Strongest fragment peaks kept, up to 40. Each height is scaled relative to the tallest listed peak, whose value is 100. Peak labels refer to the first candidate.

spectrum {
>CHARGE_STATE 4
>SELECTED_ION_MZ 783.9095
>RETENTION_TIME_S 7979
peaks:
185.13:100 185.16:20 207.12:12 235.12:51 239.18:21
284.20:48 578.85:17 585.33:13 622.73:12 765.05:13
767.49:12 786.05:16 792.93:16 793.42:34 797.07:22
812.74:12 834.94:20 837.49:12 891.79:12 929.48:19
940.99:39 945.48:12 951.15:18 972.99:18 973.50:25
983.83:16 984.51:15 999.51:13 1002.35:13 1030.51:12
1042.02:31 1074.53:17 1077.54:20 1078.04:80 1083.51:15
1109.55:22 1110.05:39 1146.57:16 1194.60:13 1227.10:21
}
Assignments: {"y_5": 585.33, "y_14 2+": 792.93, "y_18 2+": 972.99, "y_19 2+ +D": 1030.51, "y_21 2+ +AS": 1109.55, "b_2 +IA": 185.13, "b_3 +V": 284.20, "y_7-NH3": 837.49, "y_18-CH4SO 2+": 940.99, "y_21-CH4SO 2+": 1077.54, "y_18 2+ isotope": 973.50, "y_21 2+ isotope": 1110.05}
Peptide candidates:
1) IAVLGLNPHASDGGVM[Oxidation]GNEETTVIRPAIER 0.60
Precursor neutral mass: 3131.609 Da

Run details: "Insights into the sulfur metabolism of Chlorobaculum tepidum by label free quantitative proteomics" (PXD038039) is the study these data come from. The sample is from Chlorobaculum tepidum TLS. Recorded for this sample: material: whole cell lysate; time: 40 hours post incubation. Protease for the digest: trypsin. Spectra were acquired by HCD fragmentation.